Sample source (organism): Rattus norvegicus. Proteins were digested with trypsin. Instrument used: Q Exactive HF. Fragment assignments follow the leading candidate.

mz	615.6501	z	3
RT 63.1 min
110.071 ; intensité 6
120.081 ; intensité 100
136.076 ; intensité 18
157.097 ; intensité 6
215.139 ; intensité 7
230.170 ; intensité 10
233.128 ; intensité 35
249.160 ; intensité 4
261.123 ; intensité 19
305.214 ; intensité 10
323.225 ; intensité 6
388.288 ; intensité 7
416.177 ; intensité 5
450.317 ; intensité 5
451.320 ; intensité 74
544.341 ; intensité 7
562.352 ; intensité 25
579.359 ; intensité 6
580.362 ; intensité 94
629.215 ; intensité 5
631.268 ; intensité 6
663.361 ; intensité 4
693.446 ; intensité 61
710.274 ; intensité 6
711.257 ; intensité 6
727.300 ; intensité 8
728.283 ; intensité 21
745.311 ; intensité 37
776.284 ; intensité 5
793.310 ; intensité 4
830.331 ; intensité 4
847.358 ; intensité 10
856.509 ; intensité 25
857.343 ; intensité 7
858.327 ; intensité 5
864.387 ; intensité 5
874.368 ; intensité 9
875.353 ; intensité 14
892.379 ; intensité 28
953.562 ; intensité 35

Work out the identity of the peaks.
120.081 is immonium F | 136.076 is immonium Y | 157.097 is b(2) | 233.128 is PY-CO internal | 261.123 is PY internal | 305.214 is tag ion | 416.177 is b(5) | 451.320 is y(1) | 562.352 is y(2)-H2O | 580.362 is y(2) | 631.268 is b(7) | 693.446 is y(3) | 727.300 is b(8)-H2O | 728.283 is b(8)-NH3 | 745.311 is b(8) | 856.509 is y(4) | 864.387 is a(9) | 874.368 is b(9)-H2O | 875.353 is b(9)-NH3 | 892.379 is b(9) | 953.562 is y(5)

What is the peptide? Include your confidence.
VGSGDTNNFPYLEK[TMTpro] 99%